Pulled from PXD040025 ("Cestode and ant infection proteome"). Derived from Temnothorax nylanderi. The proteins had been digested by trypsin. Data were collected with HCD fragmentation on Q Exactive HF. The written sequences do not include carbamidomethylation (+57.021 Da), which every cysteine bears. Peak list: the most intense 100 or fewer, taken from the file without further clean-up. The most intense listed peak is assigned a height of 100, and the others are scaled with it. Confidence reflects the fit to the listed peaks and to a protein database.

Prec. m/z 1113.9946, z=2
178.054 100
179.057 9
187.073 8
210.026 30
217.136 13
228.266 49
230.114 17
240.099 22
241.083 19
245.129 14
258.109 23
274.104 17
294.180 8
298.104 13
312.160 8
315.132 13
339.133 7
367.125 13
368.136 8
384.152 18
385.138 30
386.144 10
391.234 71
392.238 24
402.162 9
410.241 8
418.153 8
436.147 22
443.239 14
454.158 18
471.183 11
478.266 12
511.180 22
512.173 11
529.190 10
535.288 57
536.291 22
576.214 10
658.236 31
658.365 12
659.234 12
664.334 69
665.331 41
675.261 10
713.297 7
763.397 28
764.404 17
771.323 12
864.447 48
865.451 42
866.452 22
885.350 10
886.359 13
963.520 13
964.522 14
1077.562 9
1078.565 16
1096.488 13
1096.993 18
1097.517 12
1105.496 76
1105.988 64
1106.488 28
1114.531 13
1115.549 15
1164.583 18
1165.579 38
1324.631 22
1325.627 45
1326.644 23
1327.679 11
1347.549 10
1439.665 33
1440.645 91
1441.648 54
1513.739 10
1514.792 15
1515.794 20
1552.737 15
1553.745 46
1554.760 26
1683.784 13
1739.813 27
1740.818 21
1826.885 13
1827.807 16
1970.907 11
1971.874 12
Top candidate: QEGSSGEIDCSNVTVEGSPFK - very strong, 99%
Modified residues: only the fixed ones
Chemical formula: C91H143N25O38S
Calculated mass: 2225.9747 Da
Mass error: -0.0 ppm
Share of listed intensity explained: 53%
Backbone bonds with an ion: 16 of 20
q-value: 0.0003
Order not shown by the fragments: Q1-E2, S5-E7, F20-K21
Explained peaks:
187.073: internal EG
217.136: internal PF-CO
230.114: a2+
240.099: b2-H2O+
241.083: b2-NH3+
245.129: internal PF
258.109: b2+
274.104: internal EGS
294.180: y2+
298.104: b3-NH3+
315.132: b3+
384.152: b4-H2O+
385.138: b4-NH3+
386.144: b4-NH3+ 13C
391.234: y3+
392.238: y3+ 13C
402.162: b4+
471.183: b5-H2O+
478.266: y4+
529.190: b6-NH3+
535.288: y5+
536.291: y5+ 13C
658.236: b7-NH3+
659.234: b7-NH3+ 13C
664.334: y6+
665.331: y6+ 13C
675.261: b7+
763.397: y7+
764.404: y7+ 13C
771.323: b8-NH3+
864.447: y8+
865.451: y8+ 13C
866.452: y8+ 13C2
885.350: b9-H2O+
886.359: b9-NH3+
963.520: y9+
964.522: y9+ 13C
1077.562: y10+
1105.496: precursor-NH3++
1105.988: precursor-NH3++ 13C
1106.488: precursor-NH3++ 13C2
1164.583: y11+
1324.631: y12+
1439.665: y13+
1552.737: y14+